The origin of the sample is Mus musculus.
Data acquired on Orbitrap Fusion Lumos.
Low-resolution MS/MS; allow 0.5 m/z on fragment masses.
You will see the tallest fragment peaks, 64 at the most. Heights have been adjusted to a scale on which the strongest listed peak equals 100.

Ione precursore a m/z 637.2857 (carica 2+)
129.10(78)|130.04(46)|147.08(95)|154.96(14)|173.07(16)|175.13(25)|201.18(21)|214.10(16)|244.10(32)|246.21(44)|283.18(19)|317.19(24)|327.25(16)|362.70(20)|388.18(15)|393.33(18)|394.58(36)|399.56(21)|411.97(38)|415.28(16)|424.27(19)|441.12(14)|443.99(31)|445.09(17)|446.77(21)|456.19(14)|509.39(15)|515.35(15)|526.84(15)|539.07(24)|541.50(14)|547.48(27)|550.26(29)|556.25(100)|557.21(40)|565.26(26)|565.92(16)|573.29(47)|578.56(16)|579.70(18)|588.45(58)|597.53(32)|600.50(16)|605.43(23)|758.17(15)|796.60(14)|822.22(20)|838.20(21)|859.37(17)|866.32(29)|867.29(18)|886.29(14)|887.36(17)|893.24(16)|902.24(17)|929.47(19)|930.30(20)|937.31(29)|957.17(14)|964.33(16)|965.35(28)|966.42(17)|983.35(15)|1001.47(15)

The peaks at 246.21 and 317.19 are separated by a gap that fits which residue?
Gap 70.98: alanine (A), residue mass 71.04.

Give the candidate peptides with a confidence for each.
* RGS(ph)ETM(ox)AGAAVK (85%)
* RGSET(ph)M(ox)AGAAVK (10%)
The peaks do not settle the modification site.

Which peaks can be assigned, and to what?
y(1) 147.08, a(1) 129.10, precursor-H3PO4^2 588.45, y(2) 246.21, b(4)-H3PO4 411.97, b(8)-H3PO4^2 394.58, b(8)^2 443.99, y(3) 317.19, b(10)-H3PO4 930.30, b(3)-H3PO4 283.18, b(9)-H3PO4 859.37, y(9) 893.24, b(2) 214.10, y(4) 388.18, b(6) 758.17, b(8) 886.29, b(9) 957.17

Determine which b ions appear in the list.
b2, b6, b8 and b9.

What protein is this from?
NAD(P)H-hydrate epimerase (Naxe, Q8K4Z3), residues 41 to 52.